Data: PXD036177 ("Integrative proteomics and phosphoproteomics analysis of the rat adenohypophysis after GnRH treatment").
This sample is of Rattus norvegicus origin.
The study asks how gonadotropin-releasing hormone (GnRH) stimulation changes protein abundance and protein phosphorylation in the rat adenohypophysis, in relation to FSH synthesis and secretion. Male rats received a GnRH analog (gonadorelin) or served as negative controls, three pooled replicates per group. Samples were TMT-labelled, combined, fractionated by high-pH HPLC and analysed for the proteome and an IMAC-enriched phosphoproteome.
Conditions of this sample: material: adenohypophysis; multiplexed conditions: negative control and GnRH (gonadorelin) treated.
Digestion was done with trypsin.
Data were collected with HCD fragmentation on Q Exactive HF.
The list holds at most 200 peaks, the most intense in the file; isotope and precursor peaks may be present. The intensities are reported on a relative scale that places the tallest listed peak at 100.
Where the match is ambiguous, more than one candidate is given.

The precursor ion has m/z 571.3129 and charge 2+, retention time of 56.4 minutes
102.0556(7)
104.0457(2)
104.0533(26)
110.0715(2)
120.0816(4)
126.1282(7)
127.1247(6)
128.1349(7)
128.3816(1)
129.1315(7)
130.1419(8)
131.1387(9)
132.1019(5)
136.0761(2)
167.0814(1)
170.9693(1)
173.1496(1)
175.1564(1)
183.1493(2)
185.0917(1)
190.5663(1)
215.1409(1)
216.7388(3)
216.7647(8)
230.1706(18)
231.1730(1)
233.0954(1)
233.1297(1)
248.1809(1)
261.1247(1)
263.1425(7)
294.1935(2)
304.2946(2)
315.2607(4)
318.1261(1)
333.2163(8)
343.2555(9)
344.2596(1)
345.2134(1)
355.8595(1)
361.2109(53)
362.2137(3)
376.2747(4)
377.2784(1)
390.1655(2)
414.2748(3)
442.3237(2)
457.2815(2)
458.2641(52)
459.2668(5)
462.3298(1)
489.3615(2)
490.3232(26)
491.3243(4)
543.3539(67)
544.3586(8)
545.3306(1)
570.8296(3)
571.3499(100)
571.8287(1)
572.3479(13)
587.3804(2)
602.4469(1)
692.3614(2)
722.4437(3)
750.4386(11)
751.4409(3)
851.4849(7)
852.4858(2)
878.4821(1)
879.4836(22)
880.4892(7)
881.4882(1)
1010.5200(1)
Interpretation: [TMT6plex]-IFPYEML
Certainty: 0.98
Modified residues: a TMT 6/10/11-plex tag on the N-terminus | Formula: C53[13C]4H85N8[15N]O13S | Theoretical neutral mass: 1140.6092 Da | Error: +1.8 ppm | Share of listed intensity explained: 37% | Backbone bonds with an ion: 6 of 6 | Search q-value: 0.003 | Peptide ends: one end was not made by the enzyme
What each peak is: 102.06 is imm. E, 104.05 is imm. M, 120.08 is imm. F, 126.13 is reporter, 127.12 is reporter, 128.13 is reporter, 129.13 is reporter, 130.14 is reporter, 131.14 is reporter, 132.10 is y1, 136.08 is imm. Y, 230.17 is whole tag, 231.17 is whole tag 13C, 263.14 is y2, 315.26 is a1, 343.26 is b1, 344.26 is b1 13C, 390.17 is int(PYE), 462.33 is a2, 490.32 is b2, 491.32 is b2 13C, 587.38 is b3, 722.44 is a4, 750.44 is b4, 751.44 is b4 13C, 851.48 is a5, 852.49 is a5 13C, 879.48 is b5, 880.49 is b5 13C, 881.49 is b5 13C2, 1010.52 is b6